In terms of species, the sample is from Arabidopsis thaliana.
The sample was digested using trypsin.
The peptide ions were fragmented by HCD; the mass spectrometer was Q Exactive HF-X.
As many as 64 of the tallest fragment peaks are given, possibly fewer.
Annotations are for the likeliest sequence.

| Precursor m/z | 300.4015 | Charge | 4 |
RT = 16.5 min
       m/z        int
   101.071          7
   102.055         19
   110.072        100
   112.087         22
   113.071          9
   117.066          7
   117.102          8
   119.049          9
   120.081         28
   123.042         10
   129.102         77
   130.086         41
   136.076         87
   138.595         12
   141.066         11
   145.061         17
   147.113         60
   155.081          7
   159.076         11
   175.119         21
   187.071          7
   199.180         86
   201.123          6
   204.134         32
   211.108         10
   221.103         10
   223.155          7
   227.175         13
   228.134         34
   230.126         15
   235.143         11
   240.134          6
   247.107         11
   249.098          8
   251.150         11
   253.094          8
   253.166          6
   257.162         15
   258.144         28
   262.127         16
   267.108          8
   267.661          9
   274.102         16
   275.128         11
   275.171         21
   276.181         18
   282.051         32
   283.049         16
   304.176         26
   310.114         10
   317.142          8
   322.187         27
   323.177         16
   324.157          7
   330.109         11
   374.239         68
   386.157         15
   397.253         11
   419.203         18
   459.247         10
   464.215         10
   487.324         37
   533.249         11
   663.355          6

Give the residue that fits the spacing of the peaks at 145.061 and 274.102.
Delta = 129.041; match: glutamate (E) (residue mass 129.043).

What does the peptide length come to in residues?
Residues: 10.

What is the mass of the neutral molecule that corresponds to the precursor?
The calculation (m/z − 1.00728) × 4 returns 1197.577 Da.

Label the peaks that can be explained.
| m/z | ion |
|---|---|
| 147.113 | y1 +K |
| 397.253 | y3 +HL |
| 267.661 | y4^2+ +H |
| 663.355 | y5 +E |
| 145.061 | b2 +SG |
| 274.102 | b3 +E |
| 129.102 | y1-H2O |
| 130.086 | y1-NH3 |
| 323.177 | y5-H2O^2+ |
| 117.066 | a2 |
| 102.055 | E immonium |
| 110.072 | H immonium |
| 136.076 | Y immonium |

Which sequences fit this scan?
SGEYVEHHLK 99%

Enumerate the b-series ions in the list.
b2 and b3.

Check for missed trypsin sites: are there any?
It has none.